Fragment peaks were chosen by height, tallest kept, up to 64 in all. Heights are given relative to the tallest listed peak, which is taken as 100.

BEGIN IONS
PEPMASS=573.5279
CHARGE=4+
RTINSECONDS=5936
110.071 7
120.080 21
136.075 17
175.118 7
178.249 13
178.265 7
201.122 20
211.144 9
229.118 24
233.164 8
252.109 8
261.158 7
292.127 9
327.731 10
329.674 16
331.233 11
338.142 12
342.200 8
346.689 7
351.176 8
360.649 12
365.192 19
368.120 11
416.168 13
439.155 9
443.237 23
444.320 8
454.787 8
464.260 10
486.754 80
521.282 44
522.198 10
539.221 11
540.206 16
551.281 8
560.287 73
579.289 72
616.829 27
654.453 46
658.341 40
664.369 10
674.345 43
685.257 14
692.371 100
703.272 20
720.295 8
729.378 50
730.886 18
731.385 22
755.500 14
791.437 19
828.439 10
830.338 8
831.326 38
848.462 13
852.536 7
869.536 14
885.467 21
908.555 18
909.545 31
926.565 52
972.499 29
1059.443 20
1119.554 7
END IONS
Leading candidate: DN(+0.98)HATYQLDLFSGVAHGFAAR
Confidence: 95%
Monoisotopic mass: 2290.0767 Da; Precursor mass error: +2.5 ppm; Explained intensity: 60%; Bond coverage: 16 of 20; Neutral mass: 2290.082 Da; Stretches of unproven order: D1-H3, F18-A20
Ions assigned: 110.071 = immonium H; 120.080 = immonium F; 136.075 = immonium Y; 175.118 = y1; 201.122 = int(LD-CO); 229.118 = int(LD); 233.164 = int(LF-CO); 261.158 = int(LF); 292.127 = int(YQ); 329.674 = y6(2+); 342.200 = int(LDL); 365.192 = y7(2+); 368.120 = b3; 416.168 = b7(2+); 439.155 = b4; 443.237 = y9(2+); 464.260 = y4; 486.754 = y10(2+); 521.282 = y5; 522.198 = b5-H2O; 540.206 = b5; 551.281 = y11-H2O(2+); 560.287 = y11(2+); 616.829 = y12(2+); 658.341 = y6; 674.345 = y13(2+); 685.257 = b6-H2O; 703.272 = b6; 729.378 = y7; 730.886 = y14(2+); 731.385 = y14(2+) isotope; 828.439 = y8; 831.326 = b7; 885.467 = y9; 972.499 = y10; 1059.443 = b9

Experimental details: Conditions of this sample: organism: Saccharomyces cerevisiae. Peptides were generated by digestion with trypsin. Spectra were acquired by HCD fragmentation.